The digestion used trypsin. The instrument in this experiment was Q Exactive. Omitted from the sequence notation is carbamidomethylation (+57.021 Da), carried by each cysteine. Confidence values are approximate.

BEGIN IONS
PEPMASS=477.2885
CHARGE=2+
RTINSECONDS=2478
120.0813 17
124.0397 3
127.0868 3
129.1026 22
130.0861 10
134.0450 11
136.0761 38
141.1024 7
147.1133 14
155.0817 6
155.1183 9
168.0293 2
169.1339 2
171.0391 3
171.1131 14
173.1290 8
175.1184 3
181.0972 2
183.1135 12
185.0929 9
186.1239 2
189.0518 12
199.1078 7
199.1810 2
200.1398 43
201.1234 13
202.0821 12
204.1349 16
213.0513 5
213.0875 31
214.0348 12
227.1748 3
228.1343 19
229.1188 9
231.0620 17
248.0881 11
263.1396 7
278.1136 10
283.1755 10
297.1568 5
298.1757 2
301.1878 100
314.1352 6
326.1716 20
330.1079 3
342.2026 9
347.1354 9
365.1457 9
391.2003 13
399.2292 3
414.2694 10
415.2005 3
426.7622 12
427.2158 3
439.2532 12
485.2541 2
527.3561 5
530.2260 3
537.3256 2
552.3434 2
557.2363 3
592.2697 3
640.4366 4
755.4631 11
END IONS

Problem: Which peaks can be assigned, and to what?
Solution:
  147.1133 y1 +K
  204.1349 y2 +G
  301.1878 y3 +P
  414.2694 y4 +L
  527.3561 y5 +L
  640.4366 y6 +I
  755.4631 y7 +D
  426.7622 y8++ +P
  199.1078 b2 +TP
  314.1352 b3 +D
  427.2158 b4 +I
  129.1026 y1-H2O
  130.0861 y1-NH3
  186.1239 y2-H2O
  283.1755 y3-H2O
  181.0972 b2-H2O
  171.1131 a2
  326.1716 internal PDI
  342.2026 internal DIL
  439.2532 internal PDIL
  552.3434 internal PDILL

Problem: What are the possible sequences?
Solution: TPDILLPGK, probability 0.99

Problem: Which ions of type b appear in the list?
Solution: b2, b3 and b4.